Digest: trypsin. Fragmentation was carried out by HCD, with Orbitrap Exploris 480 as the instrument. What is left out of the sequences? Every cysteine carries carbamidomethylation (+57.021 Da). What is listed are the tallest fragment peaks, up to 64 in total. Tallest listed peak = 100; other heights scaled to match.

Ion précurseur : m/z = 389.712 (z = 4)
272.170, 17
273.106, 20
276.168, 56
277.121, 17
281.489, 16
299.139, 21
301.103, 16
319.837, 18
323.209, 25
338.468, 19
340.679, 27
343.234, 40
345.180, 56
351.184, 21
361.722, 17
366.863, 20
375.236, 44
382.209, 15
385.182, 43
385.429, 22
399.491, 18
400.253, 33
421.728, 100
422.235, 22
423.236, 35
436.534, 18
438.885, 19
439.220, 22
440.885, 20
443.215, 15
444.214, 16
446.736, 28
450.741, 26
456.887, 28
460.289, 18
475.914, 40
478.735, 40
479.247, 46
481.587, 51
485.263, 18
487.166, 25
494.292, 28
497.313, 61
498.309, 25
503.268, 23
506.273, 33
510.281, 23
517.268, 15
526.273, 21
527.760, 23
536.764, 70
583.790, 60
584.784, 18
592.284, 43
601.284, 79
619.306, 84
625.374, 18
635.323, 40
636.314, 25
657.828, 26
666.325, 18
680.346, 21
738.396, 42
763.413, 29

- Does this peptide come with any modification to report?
  Yes, deamidation on N5.

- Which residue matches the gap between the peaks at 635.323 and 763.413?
  The gap is 128.090, which matches lysine (K), residue mass 128.095.

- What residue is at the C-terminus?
  Arginine, written R.

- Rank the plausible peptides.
  LKLEN[+0.9840]GHKEMVTR, confident, 98%

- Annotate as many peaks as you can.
  276.17 [y2] | 319.84 [y8+++] | 375.24 [y3] | 382.21 [y6++] | 438.89 [y11+++] | 439.22 [y11+++ iso1] | 450.74 [y7++] | 479.25 [y8++] | 481.59 [y12+++] | 506.27 [y4] | 517.27 [b9-NH3++] | 527.76 [y9-H2O++] | 536.76 [y9++] | 592.28 [y10-H2O++] | 601.28 [y10++] | 635.32 [y5] | 657.83 [y11++] | 763.41 [y6]

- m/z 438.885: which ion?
  The ion at m/z 438.885 is y11+++, corresponding to the last 11 residues (LENGHKEMVTR), charge 3+.

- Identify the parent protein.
  Transcription termination factor Rho (rho, Q1D9H4), residues 298 to 310.